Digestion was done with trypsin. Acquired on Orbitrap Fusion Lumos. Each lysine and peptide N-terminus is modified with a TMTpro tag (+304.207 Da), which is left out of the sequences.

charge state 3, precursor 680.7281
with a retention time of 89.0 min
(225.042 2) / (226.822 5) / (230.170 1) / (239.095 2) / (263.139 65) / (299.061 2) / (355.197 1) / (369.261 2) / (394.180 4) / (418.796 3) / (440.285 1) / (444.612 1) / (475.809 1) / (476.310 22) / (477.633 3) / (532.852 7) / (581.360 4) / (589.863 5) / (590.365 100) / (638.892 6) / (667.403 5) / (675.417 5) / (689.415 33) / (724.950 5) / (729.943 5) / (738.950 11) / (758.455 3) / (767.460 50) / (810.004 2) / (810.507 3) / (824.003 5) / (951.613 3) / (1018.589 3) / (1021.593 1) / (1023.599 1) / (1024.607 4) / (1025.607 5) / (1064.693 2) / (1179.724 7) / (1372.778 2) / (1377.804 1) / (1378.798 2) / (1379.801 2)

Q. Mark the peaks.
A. y2 +PF = 263.139; y3 +M = 394.180; b1++ +K = 369.261; b2++ +V = 418.796; b3 +D = 951.613; b3++ = 476.310; b4 +I = 1064.693; b4++ = 532.852; b5 +D = 1179.724; b5++ = 590.365; b6++ +P = 638.892; b7++ +T = 689.415; b8++ +V = 738.950; b9++ +G = 767.460; b10++ +L = 824.003; b5-H2O++ = 581.360; b8-H2O++ = 729.943; b9-H2O++ = 758.455; int PTVG = 355.197

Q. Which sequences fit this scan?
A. KVDIDPTVGLMPF
Probability correct: 0.99

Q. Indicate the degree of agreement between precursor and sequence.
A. With a calculated m/z of 680.7280, the error comes to +0.1 ppm.

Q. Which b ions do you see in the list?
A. b1, b2, b3, b4, b5, b6, b7, b8, b9 and b10.

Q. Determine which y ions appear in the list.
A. y2 and y3.

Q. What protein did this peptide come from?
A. Succinate--CoA ligase [ADP-forming] subunit beta (sucC, Q6MGW1), residues 146 to 158.